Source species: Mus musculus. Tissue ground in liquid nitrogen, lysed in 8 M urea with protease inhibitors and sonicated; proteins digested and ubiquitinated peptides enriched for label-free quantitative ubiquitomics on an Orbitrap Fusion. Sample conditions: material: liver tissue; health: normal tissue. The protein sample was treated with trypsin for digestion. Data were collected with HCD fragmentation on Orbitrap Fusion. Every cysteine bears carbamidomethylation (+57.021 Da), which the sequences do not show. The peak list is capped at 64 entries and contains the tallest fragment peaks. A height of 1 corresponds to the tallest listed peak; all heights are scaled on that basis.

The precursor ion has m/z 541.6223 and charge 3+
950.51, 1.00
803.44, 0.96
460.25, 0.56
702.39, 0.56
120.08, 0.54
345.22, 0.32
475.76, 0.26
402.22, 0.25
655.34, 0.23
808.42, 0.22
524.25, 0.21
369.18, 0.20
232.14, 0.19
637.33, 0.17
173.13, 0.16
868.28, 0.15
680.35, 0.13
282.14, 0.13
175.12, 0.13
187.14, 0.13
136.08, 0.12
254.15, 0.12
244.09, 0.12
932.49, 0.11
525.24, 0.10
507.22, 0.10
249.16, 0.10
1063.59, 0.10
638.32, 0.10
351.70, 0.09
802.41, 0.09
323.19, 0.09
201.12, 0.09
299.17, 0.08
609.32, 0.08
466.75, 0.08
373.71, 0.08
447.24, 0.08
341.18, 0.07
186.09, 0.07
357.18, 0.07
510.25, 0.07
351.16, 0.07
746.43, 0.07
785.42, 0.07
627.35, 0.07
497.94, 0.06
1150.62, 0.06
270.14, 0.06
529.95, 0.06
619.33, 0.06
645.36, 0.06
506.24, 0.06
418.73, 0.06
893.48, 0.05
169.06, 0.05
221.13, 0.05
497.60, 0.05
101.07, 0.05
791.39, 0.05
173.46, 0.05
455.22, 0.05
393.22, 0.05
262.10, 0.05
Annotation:
mz,ion
175.12,y1 +R
232.14,y2 +G
345.22,y3 +L
460.25,y4 +D
702.39,y5 +K[+114.0429]
351.70,y5++
803.44,y6 +T
402.22,y6++
950.51,y7 +F
475.76,y7++
1063.59,y8 +I
1150.62,y9 +S
619.33,y10++ +S
186.09,b2 +QG
299.17,b3 +L
785.42,y6-H2O
393.22,y6-H2O++
932.49,y7-H2O
466.75,y7-H2O++
169.06,b2-NH3
282.14,b3-NH3
369.18,b4-NH3
455.22,b5-H2O
655.34,b7-H2O
802.41,b8-H2O
101.07,a1
173.13,LS-CO internal
201.12,LS internal
244.09,SSS-H2O internal
262.10,SSS internal
120.08,imm F
Peptide call: QGLSSSIFTK[+114.0429]DLGR (0.99)
Formula: C69H115N21O24
Theoretical neutral mass: 1621.8424 Da
Backbone bonds with an ion: 12 of 13
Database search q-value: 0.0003
Residues whose order the peaks leave open: Q1-G2